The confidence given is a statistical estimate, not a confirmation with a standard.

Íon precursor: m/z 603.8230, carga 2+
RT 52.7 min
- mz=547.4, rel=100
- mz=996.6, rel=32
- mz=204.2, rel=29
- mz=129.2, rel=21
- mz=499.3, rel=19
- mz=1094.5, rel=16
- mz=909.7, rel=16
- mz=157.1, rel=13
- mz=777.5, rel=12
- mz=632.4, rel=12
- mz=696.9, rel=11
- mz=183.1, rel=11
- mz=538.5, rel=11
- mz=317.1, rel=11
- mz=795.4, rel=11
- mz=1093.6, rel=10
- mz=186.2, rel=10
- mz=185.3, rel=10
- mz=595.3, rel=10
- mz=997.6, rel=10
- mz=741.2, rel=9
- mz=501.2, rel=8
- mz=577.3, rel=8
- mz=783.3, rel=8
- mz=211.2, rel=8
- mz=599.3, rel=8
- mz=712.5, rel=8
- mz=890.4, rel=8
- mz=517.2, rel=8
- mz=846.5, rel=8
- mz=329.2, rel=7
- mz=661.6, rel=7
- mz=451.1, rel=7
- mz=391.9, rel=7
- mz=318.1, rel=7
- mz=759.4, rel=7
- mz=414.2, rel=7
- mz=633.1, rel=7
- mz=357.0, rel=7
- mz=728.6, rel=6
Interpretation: IPSNYDSLIGK
Estimated confidence: secure
Modified residues: none | Elemental formula: C54H87N13O18 | Calculated mass: 1205.6292 Da | Mass error: +1.9 ppm | Share of listed intensity explained: 61% | Cleavages seen: 7 of 10 | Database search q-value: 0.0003 | Protein match: Biotin carboxylase (accC, A0A1S1P342) | Protein's organism: Methylorubrum extorquens | Precursor neutral mass: 1205.631 Da
Peak identities:
129.2	y1-H2O+
183.1	a2+
186.2	y2-H2O+
204.2	y2+
211.2	b2+
317.1	y3+ or y6++
538.5	y10-H2O++
547.4	y10++
632.4	y6+
759.4	b7-H2O+
777.5	y7-H2O+ or b7+
795.4	y7+
890.4	b8+
909.7	y8+
996.6	y9+
997.6	y9+ iso1
1093.6	y10+

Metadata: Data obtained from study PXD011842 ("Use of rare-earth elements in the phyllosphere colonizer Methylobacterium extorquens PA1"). Sample: Methylorubrum extorquens PA1. Sample details: strain: PA1; material: bacterial cells. enzyme=trypsin. Acquisition: HCD on Orbitrap Fusion. Fragment masses are of low resolution, good to about 0.5 m/z.